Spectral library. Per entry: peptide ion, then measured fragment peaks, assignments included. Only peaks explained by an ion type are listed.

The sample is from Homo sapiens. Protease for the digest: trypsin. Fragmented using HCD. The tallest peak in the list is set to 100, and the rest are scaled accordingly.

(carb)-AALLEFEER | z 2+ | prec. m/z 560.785
86.097 78 imm. L/I
87.056 9 a1+
115.050 39 b1+
120.081 3 imm. F
158.092 8 a2+
175.120 15 y1+
186.087 100 b2+
199.180 11 internal-LL-CO
227.175 8 internal-LL
243.133 3 internal-LE
271.176 34 a3+
299.171 73 b3+
304.161 19 y2+
412.254 13 b4+
433.206 8 y3+
580.273 40 y4+
691.305 10 y5-H2O+
709.314 83 y5+
822.398 95 y6+
935.483 13 y7+
Chance of being right: 0.99

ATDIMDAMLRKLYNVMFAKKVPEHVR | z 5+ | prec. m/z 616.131
104.053 18 imm. M
120.081 5 imm. F
136.075 6 imm. Y
145.097 54 a2+
155.081 19 b2-H2O+
173.092 41 b2+
175.119 8 y1+
189.087 6 internal-TD-CO
200.139 6 internal-AK
201.123 92 internal-DI-CO
217.081 15 internal-TD
229.118 22 internal-DI
247.074 5 internal-MD
270.108 22 b3-H2O+
288.118 16 b3+
319.173 22 y5++
368.707 5 y6++
411.246 9 y3+
432.756 6 y7++
496.801 5 y8++
540.288 6 y4+
605.856 14 y10++
637.342 100 y5+
671.373 13 y11++
718.396 7 y6-H2O+
736.408 26 y6+
777.926 5 y13++
787.107 6 y19+++
810.792 19 y20+++
849.132 36 y21+++
859.462 5 y14++
864.504 20 y7+
892.814 56 y22+++
992.595 7 y8+
Chance of being right: 0.99